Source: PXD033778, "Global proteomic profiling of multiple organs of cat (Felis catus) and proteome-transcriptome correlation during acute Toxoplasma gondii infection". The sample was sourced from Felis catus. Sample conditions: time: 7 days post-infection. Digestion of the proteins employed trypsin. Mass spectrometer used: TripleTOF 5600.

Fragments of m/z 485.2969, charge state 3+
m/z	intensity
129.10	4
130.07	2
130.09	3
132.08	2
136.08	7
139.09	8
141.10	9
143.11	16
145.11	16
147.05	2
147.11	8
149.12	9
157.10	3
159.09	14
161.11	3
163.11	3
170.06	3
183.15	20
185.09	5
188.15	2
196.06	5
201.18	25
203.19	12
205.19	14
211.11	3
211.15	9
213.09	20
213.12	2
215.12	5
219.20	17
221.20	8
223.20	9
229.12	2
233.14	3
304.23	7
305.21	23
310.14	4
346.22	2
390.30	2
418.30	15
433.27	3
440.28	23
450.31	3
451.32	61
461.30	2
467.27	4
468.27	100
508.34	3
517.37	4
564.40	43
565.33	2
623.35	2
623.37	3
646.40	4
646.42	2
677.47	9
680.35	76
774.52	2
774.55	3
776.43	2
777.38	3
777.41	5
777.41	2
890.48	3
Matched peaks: imm. Y at 136.08; cleaved tag at 305.21; a1 at 440.28; y1 at 451.32; b1 at 468.27; y2 at 564.40; b2 at 565.33; y3 at 677.47; b3 at 680.35; b4 at 777.41; b5 at 890.48
Shortlist:
1. (itraq8)-YPDPLIK(itraq8)	firm, 99%
Molecular formula: C55[13C]14H112N14[15N]2O17
Bonds covered: 6 of 6
Measured neutral mass: 1452.869 Da
Order not fixed by the main ion series: none